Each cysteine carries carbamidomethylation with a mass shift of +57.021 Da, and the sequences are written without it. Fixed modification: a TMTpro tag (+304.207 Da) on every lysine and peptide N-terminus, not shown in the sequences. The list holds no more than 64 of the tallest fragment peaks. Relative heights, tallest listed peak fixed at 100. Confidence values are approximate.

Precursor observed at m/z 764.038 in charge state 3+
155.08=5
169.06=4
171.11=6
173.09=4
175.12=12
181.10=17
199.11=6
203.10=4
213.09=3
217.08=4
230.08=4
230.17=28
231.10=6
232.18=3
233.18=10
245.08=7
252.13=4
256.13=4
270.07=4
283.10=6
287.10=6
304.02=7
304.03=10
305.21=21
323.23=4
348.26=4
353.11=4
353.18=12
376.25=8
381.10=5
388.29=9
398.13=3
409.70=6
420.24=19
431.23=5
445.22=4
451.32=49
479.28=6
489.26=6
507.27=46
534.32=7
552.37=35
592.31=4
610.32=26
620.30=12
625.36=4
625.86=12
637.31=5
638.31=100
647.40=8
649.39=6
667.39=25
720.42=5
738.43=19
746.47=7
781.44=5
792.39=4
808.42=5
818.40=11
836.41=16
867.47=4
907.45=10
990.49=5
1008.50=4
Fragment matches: 451.32 (y1 +K) | 552.37 (y2 +T) | 667.39 (y3 +D) | 738.43 (y4 +A) | 867.47 (y5 +E) | 420.24 (b1 +D) | 507.27 (b2 +S) | 638.31 (b3 +M) | 836.41 (b5 +PT) | 907.45 (b6 +A) | 1008.50 (b7 +T) | 649.39 (y3-H2O) | 720.42 (y4-H2O) | 489.26 (b2-H2O) | 620.30 (b3-H2O) | 818.40 (b5-H2O) | 990.49 (b7-H2O) | 479.28 (a2) | 610.32 (a3) | 808.42 (a5) | 155.08 (internal-TA-H2O) | 171.11 (internal-PT-CO) | 173.09 (internal-TA) | 181.10 (internal-PT-H2O) | 199.11 (internal-PT) | 203.10 (internal-TE-CO) | 213.09 (internal-TE-H2O) | 217.08 (internal-DT) | 230.08 (internal-ND) | 231.10 (internal-TE) | 245.08 (internal-DE) | 287.10 (internal-GND) | 305.21 (whole tag)
Possible identities:
* DSMPTATEGNDEADTK | confident, 99%
PTMs: only the fixed ones
Chemical formula: C81[13C]14H154N20[15N]4O38S
Calculated monoisotopic mass: 2289.0928 Da
Explained intensity: 70%
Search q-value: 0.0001
Protein's organism: Rattus norvegicus
Measured neutral mass: 2289.092 Da
Stretches of unproven order: P4-T5, E8-D11

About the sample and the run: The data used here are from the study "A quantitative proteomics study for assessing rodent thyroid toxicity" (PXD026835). The specimen is from Rattus norvegicus. Experimental condition: strain: Wistar (RjHan:WI), male; material: liver; fraction: 2. Proteins were subjected to digestion with trypsin. Instrument: Q Exactive HF, HCD.